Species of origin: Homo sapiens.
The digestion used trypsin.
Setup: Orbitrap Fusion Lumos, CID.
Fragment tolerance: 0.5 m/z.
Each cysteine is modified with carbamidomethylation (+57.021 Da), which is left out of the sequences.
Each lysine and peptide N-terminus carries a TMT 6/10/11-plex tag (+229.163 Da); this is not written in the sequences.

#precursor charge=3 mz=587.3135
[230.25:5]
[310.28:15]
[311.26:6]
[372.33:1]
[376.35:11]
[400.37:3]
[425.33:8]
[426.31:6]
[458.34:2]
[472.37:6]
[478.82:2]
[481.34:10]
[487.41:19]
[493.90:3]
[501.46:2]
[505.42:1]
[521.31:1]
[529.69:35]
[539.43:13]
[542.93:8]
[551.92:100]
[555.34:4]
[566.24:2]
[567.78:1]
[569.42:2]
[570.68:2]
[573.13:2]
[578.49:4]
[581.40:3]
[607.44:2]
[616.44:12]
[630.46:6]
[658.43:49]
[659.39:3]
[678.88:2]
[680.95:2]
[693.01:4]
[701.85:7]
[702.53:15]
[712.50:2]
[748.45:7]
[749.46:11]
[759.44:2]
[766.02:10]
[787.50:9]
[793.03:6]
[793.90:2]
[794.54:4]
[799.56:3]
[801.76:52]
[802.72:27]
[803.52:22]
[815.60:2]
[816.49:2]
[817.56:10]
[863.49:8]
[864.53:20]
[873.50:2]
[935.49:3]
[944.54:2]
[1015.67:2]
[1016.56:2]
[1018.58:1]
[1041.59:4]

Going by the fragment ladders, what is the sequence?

The precursor m/z of 587.3135 at charge 3+ translates to a neutral mass of 1758.919 Da.

From a start of water plus a proton (19.018), the y ions read from the C-terminal end:
y1 376.35: +357.33 = K(+229.16)
y2 539.43: +163.08 = Y
y3 702.53: +163.10 = Y
y4 817.56: +115.03 = D
What is left from the last y ion to MH+: 942.37 = an unresolved gap

b series | from N-terminus | start H+ (1.007):
b2 400.37: +399.36 = a gap (could be A + V, or G + L/I, after taking off the terminal +229.16, in either order)
b4 658.43: +258.06 = a mass that would fit E + E
b5 787.50: +129.07 = E

Between the cleavages of b 787.50 and y 817.56, by the precursor mass: 155.87 = R

Together the steps give <gap 399.36><gap 258.06>ERDYYK, with each open stretch written as its mass.

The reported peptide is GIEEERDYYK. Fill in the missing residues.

(tmt)-GI weighs 399.268, for the gap of 399.36.
EE weighs 258.085, for the gap of 258.06.
Whole peptide: calculated 1758.919 Da, measured 1758.919.

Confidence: 0.99
Fragment annotation: 376.35 -> y1, 400.37 -> b2, 472.37 -> b6++, 487.41 -> y5++, 501.46 -> a3, 529.69 -> b7++, 539.43 -> y2, 542.93 -> y6-H2O++, 551.92 -> y6++, 616.44 -> y7++, 630.46 -> a4, 658.43 -> b4, 659.39 -> b4 isotope, 680.95 -> y8++, 693.01 -> b9++, 702.53 -> y3, 787.50 -> b5, 799.56 -> y4-H2O, 817.56 -> y4, 1041.59 -> b7-NH3